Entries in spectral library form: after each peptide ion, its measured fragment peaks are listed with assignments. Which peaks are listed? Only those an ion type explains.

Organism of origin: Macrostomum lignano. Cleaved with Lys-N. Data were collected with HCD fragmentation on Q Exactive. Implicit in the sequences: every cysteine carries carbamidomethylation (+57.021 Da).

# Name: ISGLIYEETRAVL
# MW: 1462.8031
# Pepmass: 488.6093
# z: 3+
ProductMz;abundance;Ion
102.056;0.28;immonium E
112.087;0.04;immonium R-NH3
132.102;0.27;y1
136.076;1.00;immonium Y
143.118;0.08;internal-GL-CO
171.113;0.04;internal-GL
173.129;0.08;a2
199.181;0.06;internal-LI-CO
201.124;0.19;b2
227.176;0.09;internal-LI
240.135;0.21;b3-H2O
258.145;0.49;b3
265.118;0.05;internal-YE-CO
293.114;0.06;internal-YE
343.234;0.35;a4
353.218;0.05;b4-H2O
371.229;0.38;b4
456.319;0.07;a5
458.309;0.05;y4
484.313;0.07;b5
559.357;0.27;y5
670.390;0.06;y6-H2O
688.400;0.32;y6
799.432;0.13;y7-H2O
817.443;0.22;y7
962.495;0.05;y8-H2O
980.505;0.11;y8
ID confidence: 99%

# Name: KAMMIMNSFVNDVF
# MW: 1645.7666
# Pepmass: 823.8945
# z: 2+
ProductMz;abundance;Ion
104.053;0.17;immonium M
120.081;1.00;immonium F
166.086;0.18;y1
184.073;0.21;internal-NS-H2O
187.108;0.16;internal-DV-CO
200.140;0.06;b2
202.083;0.10;internal-NS
207.113;0.05;internal-SF-CO
214.119;0.11;internal-VN
215.103;0.05;internal-DV
230.078;0.34;internal-ND
235.108;0.08;internal-SF
265.156;0.11;y2
329.146;0.44;internal-VND
331.181;0.10;b3
334.126;0.08;internal-AMM
349.151;0.05;internal-NSF
376.172;0.05;internal-MMI
445.208;0.09;b8-H2O++
448.218;0.05;internal-NSFV
462.221;0.15;b4
476.214;0.09;y4-H2O
547.310;0.07;a5
575.305;0.31;b5
706.347;0.11;b6
820.386;0.08;b7
889.407;0.14;b8-H2O
907.423;0.20;b8
1036.479;0.06;b9-H2O
1054.490;0.33;b9
1153.559;0.14;b10
1382.624;0.17;b12
ID confidence: 99%